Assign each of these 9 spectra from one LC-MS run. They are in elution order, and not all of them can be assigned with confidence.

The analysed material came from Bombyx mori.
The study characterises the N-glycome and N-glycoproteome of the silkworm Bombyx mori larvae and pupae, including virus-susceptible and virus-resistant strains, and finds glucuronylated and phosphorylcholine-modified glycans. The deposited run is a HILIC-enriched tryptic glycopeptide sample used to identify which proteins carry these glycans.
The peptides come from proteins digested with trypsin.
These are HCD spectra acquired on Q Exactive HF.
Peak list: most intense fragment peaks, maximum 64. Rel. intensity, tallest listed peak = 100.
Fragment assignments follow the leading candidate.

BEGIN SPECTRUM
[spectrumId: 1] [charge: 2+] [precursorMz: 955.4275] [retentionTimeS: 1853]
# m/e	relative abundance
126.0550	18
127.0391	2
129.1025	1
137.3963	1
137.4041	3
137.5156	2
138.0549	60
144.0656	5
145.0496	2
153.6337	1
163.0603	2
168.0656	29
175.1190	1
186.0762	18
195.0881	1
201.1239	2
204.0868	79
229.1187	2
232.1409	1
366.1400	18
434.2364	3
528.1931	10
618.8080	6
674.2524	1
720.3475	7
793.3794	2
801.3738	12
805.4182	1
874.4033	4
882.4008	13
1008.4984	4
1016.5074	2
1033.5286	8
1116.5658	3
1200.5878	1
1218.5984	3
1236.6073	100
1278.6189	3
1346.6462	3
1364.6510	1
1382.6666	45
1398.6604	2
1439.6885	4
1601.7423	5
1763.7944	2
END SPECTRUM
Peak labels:
195.0881 → b2 +GH
1763.7944 → b19
882.4008 → b19 2+
129.1025 → y1-H2O
Candidates, best first:
1) GHLGTVSSTGSTSNTDSSSK 0.60
2) something unlisted 0.40

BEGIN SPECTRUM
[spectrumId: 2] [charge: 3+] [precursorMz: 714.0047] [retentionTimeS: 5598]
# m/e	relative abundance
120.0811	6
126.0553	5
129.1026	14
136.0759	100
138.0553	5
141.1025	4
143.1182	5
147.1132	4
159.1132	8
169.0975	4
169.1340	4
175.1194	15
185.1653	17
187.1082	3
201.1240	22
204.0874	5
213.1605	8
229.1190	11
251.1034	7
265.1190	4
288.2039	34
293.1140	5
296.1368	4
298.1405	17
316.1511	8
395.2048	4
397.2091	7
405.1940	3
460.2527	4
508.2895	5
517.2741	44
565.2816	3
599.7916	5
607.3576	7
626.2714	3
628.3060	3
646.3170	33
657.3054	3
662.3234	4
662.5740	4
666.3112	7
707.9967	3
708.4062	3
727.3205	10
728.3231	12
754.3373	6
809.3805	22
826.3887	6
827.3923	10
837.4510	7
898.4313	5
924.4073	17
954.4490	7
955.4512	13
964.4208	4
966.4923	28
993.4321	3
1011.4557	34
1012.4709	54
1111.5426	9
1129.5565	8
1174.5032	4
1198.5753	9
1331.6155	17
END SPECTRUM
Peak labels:
175.1194 → y1 +R
288.2039 → y2 +L
460.2527 → y4 +GD
517.2741 → y5 +G
646.3170 → y6 +E
809.3805 → y7 +Y
405.1940 → y7 2+
924.4073 → y8 +D
1174.5032 → y10 +YS
964.4208 → y17 2+
213.1605 → b2 +LV
508.2895 → b5 +TGH
607.3576 → b6 +V
708.4062 → b7 +T
837.4510 → b8 +E
966.4923 → b9 +E
1129.5565 → b10 +Y
565.2816 → b10 2+
1331.6155 → b12 +SD
666.3112 → b12 2+
628.3060 → y6-H2O
993.4321 → y9-H2O
1111.5426 → b10-H2O
1198.5753 → b11-H2O
599.7916 → b11-H2O 2+
657.3054 → b12-H2O 2+
185.1653 → a2
707.9967 → p-H2O 3+
201.1240 → VT internal
251.1034 → YS internal
265.1190 → EY-CO internal
293.1140 → EY internal
296.1368 → TGH internal
395.2048 → VTGH internal
136.0759 → Y immonium
Candidates, best first:
1) LVTGHVTEEYSDYEGGDLR 0.99
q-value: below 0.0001
Probably co-isolated: DLSVGGAVTQC(+57.02)YR/2 at m/z 713.35, with b2 229.1190, b3 316.1511, y4 626.2714, y5 727.3205, y6 826.3887, y8 954.4490

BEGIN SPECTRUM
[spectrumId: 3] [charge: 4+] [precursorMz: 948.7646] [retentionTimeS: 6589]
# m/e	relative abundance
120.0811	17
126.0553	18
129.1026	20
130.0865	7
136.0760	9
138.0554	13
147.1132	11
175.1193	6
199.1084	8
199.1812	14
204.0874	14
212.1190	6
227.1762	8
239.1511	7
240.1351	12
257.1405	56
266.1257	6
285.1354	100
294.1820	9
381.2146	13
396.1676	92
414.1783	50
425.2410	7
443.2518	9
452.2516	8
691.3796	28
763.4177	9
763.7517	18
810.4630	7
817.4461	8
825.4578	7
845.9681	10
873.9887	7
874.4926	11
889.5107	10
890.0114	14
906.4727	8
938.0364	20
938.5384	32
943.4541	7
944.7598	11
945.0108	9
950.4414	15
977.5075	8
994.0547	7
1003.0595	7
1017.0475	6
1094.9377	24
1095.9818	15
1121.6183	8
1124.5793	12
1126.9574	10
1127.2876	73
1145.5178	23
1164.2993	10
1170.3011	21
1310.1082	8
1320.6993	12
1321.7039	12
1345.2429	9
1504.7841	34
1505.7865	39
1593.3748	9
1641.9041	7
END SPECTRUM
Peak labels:
147.1132 → y1 +K
294.1820 → y2 +F
381.2146 → y3 +S
452.2516 → y4 +A
691.3796 → y7 +PAA
906.4727 → y9 +SQ
977.5075 → y10 +A
1124.5793 → y11 +F
1320.6993 → y13 +PV
1504.7841 → y15 +PS
1126.9574 → y32 3+
285.1354 → b2 +HF
414.1783 → b3 +E
763.4177 → b20 3+
129.1026 → y1-H2O
130.0865 → y1-NH3
396.1676 → b3-H2O
257.1405 → a2
240.1351 → PAA internal
266.1257 → HQ internal
120.0811 → F immonium
763.7517 → b20 3+ 13C
1321.7039 → y13 13C
1505.7865 → y15 13C
Candidates, best first:
1) HFEPPPSTITLRPQPPVHQKPSPVFASQPAAASFK 0.90
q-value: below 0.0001

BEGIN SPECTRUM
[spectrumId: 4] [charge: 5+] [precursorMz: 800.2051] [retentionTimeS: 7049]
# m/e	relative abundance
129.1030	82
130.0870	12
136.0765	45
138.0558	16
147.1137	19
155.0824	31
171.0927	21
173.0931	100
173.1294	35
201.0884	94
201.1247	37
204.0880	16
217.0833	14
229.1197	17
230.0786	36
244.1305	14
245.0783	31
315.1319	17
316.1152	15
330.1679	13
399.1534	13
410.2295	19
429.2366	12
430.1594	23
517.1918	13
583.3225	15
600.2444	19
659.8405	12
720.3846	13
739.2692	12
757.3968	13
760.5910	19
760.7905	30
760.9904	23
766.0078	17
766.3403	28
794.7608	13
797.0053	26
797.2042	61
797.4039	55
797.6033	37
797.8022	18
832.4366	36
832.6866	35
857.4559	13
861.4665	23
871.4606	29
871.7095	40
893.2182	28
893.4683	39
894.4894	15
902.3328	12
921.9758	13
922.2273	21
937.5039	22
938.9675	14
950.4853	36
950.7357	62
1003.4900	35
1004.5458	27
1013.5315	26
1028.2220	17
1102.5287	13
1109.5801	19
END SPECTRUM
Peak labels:
147.1137 → y1 +K
583.3225 → y5
720.3846 → y6 +H
410.2295 → y7 2+ +V
201.0884 → b2 +AE
315.1319 → b3 +N
430.1594 → b4 +D
517.1918 → b5 +S
129.1030 → y1-H2O
130.0870 → y1-NH3
173.0931 → a2
244.1305 → SGV internal
316.1152 → DEA internal
330.1679 → TVE internal
429.2366 → TVEV internal
Candidates, best first:
1) AENDSGVDEATVEVTVLDKPGKPEGPLEVSDVHAEHVK 0.60
2) something unlisted 0.40

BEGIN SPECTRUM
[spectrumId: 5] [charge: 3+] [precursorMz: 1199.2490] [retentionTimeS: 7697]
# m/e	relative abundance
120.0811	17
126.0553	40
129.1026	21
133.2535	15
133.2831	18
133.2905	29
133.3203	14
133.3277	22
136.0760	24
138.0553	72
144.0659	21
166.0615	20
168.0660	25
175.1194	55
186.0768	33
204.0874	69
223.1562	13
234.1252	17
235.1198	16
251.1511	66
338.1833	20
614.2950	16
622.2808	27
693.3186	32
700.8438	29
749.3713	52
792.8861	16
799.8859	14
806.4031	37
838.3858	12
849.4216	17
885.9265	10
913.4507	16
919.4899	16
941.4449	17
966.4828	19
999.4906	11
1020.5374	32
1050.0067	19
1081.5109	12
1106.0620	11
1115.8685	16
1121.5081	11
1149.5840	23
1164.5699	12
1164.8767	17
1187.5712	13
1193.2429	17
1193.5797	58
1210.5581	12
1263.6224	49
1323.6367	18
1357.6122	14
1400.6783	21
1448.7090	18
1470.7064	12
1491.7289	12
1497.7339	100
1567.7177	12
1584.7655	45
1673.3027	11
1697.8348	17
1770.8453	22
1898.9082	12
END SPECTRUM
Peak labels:
175.1194 → y1 +R
622.2808 → y6
693.3186 → y7 +A
806.4031 → y8 +L
919.4899 → y9 +I
1020.5374 → y10 +T
1149.5840 → y11 +E
1263.6224 → y12 +N
1400.6783 → y13 +H
700.8438 → y13 2+
1497.7339 → y14 +P
749.3713 → y14 2+
1584.7655 → y15 +S
792.8861 → y15 2+
1770.8453 → y16 +W
885.9265 → y16 2+
1898.9082 → y17 +Q
999.4906 → y18 2+ +V
1491.7289 → y26 2+
1673.3027 → y29 2+ +SFE
1115.8685 → y29 3+
251.1511 → b2 +LH
338.1833 → b3 +S
614.2950 → b5 +FE
838.3858 → b7 +SH
966.4828 → b8 +K
1081.5109 → b9 +D
1210.5581 → b10 +E
1323.6367 → b11 +I
1470.7064 → b12 +F
799.8859 → b13 2+ +Q
1697.8348 → b14 +V
849.4216 → b14 2+
913.4507 → b15 2+ +Q
1050.0067 → b17 2+ +WS
941.4449 → y17-NH3 2+
234.1252 → b4-H2O 2+
223.1562 → a2
1193.2429 → p-H2O 3+
235.1198 → PH internal
120.0811 → F immonium
1193.5797 → p-H2O 3+ 13C
Candidates, best first:
1) LHSFESHKDEIFQVQWSPHNETILASSGTDR 0.99
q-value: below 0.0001

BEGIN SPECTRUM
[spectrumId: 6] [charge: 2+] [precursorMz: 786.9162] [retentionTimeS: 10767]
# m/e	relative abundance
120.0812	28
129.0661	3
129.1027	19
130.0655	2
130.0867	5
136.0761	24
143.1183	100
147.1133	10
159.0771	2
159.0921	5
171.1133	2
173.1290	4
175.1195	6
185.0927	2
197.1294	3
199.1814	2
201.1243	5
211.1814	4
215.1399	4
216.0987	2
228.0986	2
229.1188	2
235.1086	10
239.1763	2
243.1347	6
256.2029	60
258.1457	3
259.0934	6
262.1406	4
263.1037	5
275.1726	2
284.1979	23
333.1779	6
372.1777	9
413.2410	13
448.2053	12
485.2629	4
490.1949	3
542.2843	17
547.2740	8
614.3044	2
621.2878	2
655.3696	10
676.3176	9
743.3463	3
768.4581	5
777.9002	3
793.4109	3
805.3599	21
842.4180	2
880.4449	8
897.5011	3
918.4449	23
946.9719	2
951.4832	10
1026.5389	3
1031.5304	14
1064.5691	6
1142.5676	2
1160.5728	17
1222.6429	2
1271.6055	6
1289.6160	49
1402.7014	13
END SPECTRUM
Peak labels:
147.1133 → y1 +K
333.1779 → y3 +EG
448.2053 → y4 +D
547.2740 → y5 +V
229.1188 → b2 +DL
129.1027 → y1-H2O
130.0867 → y1-NH3
1222.6429 → b12-H2O
201.1243 → a2
777.9002 → p-H2O 2+
Candidates, best first:
1) DLTNLGLDAIVDEGK 0.90
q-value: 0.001

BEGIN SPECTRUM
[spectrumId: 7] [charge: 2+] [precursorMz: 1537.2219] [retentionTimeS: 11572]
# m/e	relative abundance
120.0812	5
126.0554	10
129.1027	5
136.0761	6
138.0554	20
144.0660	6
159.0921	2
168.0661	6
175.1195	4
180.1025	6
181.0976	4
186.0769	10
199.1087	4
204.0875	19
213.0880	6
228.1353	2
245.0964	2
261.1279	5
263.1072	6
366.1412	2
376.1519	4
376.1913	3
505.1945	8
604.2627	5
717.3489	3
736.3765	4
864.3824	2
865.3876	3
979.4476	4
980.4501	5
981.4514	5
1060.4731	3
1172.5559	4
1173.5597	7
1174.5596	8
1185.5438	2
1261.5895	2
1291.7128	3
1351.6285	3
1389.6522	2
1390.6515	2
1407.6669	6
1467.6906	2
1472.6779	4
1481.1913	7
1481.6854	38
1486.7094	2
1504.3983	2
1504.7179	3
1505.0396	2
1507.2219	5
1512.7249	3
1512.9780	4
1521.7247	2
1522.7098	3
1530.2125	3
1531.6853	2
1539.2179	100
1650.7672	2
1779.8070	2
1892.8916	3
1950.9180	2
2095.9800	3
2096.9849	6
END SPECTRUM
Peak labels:
263.1072 → y2 +M(+15.99)P
376.1913 → y3 +L
979.4476 → y8
228.1353 → b2 +VQ
736.3765 → b7
1172.5559 → b10 +C(+57.02)YI
199.1087 → y2-CH4SO
245.0964 → y2-H2O
864.3824 → y7-H2O
1407.6669 → y12-H2O
120.0812 → F immonium
136.0761 → Y immonium
Candidates, best first:
1) VQQSHGVC(+57.02)YISFGGQELGFPDYEVLM(+15.99)P 0.60
2) something unlisted 0.40

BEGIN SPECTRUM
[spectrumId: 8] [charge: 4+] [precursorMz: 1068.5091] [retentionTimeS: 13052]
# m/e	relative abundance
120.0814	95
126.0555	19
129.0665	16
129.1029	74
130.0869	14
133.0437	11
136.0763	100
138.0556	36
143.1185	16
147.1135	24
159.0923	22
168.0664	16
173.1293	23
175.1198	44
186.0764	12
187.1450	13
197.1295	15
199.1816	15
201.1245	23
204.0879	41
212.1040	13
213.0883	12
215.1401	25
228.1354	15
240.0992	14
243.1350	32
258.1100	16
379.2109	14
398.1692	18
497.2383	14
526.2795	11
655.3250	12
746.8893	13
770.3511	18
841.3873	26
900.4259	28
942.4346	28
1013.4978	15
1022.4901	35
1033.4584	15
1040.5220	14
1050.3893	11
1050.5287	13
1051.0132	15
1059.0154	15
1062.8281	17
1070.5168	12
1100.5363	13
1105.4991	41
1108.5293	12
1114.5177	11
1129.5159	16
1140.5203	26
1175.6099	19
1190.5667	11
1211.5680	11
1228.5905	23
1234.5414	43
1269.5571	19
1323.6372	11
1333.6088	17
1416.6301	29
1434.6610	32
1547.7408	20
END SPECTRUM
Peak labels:
175.1198 → y1 +R
379.2109 → y3 +GF
526.2795 → y4 +F
655.3250 → y5 +E
770.3511 → y6 +D
841.3873 → y7 +A
942.4346 → y8 +T
1105.4991 → y9 +Y
1234.5414 → y10 +E
1333.6088 → y11 +V
1434.6610 → y12 +T
1547.7408 → y13 +I
1022.4901 → y18 2+
1108.5293 → y20 2+ +TA
201.1245 → b2 +TV
1129.5159 → b11
1228.5905 → b12 +V
1211.5680 → b12-NH3
173.1293 → a2
187.1450 → IT-CO internal
197.1295 → IT-H2O internal
213.0883 → PD internal
215.1401 → IT internal
228.1354 → VQ internal
398.1692 → PDGQ internal
497.2383 → PDGQV internal
120.0814 → F immonium
136.0763 → Y immonium
Candidates, best first:
1) TVGDNQDNTALVQQGSYTYTAPDGQVITVEYTADEFGFR 0.90
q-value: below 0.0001

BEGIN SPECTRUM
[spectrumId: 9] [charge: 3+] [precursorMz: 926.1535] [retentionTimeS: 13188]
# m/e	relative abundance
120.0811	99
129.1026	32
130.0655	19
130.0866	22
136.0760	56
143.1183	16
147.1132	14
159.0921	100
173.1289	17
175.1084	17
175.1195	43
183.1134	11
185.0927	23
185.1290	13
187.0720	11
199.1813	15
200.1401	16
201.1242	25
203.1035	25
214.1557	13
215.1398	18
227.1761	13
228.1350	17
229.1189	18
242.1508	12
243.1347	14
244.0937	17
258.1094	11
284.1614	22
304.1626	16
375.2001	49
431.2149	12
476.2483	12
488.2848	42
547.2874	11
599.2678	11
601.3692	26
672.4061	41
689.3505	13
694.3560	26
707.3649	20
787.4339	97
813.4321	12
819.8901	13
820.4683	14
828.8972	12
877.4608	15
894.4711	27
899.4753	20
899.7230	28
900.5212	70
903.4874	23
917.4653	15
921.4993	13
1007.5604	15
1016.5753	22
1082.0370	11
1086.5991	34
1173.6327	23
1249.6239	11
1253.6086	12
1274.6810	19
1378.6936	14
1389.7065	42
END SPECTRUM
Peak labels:
147.1132 → y1 +K
476.2483 → y5
547.2874 → y6 +A
694.3560 → y7 +F
894.4711 → y9 +TV
1007.5604 → y10 +L
201.1242 → b2 +VT
599.2678 → b6
129.1026 → y1-H2O
130.0866 → y1-NH3
183.1134 → b2-H2O
173.1289 → a2
120.0811 → F immonium
Candidates, best first:
1) VTPDDAPQISDTIMTALLTVFASNAGK 0.90
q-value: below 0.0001